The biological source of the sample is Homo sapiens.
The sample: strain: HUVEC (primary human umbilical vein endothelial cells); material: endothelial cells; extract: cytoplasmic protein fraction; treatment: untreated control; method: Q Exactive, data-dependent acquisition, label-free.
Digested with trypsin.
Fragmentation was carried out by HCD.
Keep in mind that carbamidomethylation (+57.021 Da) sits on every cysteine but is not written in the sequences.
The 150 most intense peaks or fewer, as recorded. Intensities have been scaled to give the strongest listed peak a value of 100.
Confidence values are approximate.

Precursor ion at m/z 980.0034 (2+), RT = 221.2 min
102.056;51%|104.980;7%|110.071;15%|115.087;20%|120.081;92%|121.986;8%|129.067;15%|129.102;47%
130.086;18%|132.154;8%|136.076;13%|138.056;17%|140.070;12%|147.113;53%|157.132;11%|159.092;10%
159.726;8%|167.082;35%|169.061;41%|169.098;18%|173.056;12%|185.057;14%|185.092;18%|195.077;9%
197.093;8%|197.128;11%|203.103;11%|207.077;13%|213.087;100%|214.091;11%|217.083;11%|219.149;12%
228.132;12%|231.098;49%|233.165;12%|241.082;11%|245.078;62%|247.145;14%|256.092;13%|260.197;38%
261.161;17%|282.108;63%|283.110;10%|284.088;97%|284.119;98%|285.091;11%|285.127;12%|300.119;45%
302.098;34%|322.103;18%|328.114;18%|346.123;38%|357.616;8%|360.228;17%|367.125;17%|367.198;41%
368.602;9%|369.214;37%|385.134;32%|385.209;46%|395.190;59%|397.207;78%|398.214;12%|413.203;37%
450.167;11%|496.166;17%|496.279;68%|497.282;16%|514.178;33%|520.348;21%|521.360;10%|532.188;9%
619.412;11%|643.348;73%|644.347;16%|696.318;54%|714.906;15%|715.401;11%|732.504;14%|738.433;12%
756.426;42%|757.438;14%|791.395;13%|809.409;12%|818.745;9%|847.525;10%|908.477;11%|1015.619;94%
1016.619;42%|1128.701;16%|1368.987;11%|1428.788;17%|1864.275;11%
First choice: EGDETPN[+0.9840]SIPADIVFIIK
Certainty: 95%
Elemental formula: C88H139N19O31
Monoisotopic mass: 1957.9884 Da
Precursor mass error: +1.9 ppm
Backbone bonds with an ion: 10 of 17
Protein match: DnaJ homolog subfamily B member 4 (DNAJB4, Q9UDY4)
Residues: 219-236
Organism: Homo sapiens
Order taken from the database: E1-D3, E4-T5, P6-S8, P10-A11, F15-I16
Annotated peaks: 102.056: a1 | 120.081: immonium F | 129.102: y1-H2O | 130.086: y1-NH3 | 147.113: y1 | 169.061: b2-H2O | 260.197: y2 | 282.108: int PN[+0.9840]S-H2O | 283.110: int PN[+0.9840]S-H2O 13C | 284.088: b3-H2O | 285.091: b3-H2O 13C | 300.119: int PN[+0.9840]S | 302.098: b3 | 328.114: int DET-H2O | 346.123: int DET | 360.228: int IVF | 369.214: int SIPA | 397.207: int IPAD | 398.214: int IPAD 13C | 413.203: int PN[+0.9840]SI | 496.279: int PADIV | 497.282: int PADIV 13C | 514.178: b5-H2O | 520.348: y4 | 532.188: b5 | 619.412: y5 | 643.348: int PADIVF | 644.347: int PADIVF 13C | 732.504: y6 | 756.426: y14-NH3^2 | 847.525: y7 | 1015.619: y9 | 1016.619: y9 13C | 1128.701: y10